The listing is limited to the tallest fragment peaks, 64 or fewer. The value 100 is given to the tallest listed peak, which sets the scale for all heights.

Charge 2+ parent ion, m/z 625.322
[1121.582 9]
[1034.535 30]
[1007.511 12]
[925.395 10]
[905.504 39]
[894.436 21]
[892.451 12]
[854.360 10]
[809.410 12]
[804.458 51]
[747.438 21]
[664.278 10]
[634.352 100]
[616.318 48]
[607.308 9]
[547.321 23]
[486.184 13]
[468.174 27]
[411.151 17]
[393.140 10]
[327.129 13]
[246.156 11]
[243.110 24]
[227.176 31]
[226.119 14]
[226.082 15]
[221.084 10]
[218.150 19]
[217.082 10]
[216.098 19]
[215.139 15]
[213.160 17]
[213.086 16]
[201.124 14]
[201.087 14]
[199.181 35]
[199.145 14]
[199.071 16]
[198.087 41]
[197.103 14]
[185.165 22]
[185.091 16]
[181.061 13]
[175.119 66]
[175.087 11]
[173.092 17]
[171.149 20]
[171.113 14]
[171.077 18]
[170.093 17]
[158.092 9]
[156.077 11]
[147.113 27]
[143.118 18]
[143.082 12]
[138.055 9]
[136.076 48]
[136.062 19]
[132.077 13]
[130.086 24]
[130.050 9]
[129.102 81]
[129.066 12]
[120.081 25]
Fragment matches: 175.12 -> y1, 547.32 -> y5, 634.35 -> y6, 747.44 -> y7, 804.46 -> y8, 905.50 -> y9, 1121.58 -> y11, 216.10 -> b2, 158.09 -> y1-NH3, 198.09 -> b2-H2O, 199.07 -> b2-NH3, 327.13 -> b3-H2O, 486.18 -> b5-NH3, 616.32 -> precursor-H2O^2
Rank 1: QSETGISSATLR
Posterior probability: 99%
PTMs: none | Elemental formula: C50H88N16O21 | Calculated monoisotopic mass: 1248.6310 Da | Explained intensity: 34% | Cleavages seen: 8 of 11 | Protein: Acyl-coenzyme A synthetase ACSM1, mitochondrial (Acsm1, Q91VA0) | Residues: 365-376 | Protein's organism: Mus musculus | Precursor neutral mass: 1248.629 Da | Termini: one end was not made by the enzyme | Residues the ladder does not order: S8-L11

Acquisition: The sample originates from Mus musculus. Kidney mitochondrial membranes (20 µg) digested with trypsin in 0.5% deoxycholate for 48 h; deoxycholate removed by ethyl acetate extraction; nano C18 reverse-phase LC, 84 min gradient; Q Exactive Plus, HCD top-10 DDA, label-free. Sample details: material: kidney mitochondrial membranes; genotype: wild type; health: healthy; time: age 4-5 weeks. Peptides were produced with trypsin as the protease. These are HCD spectra.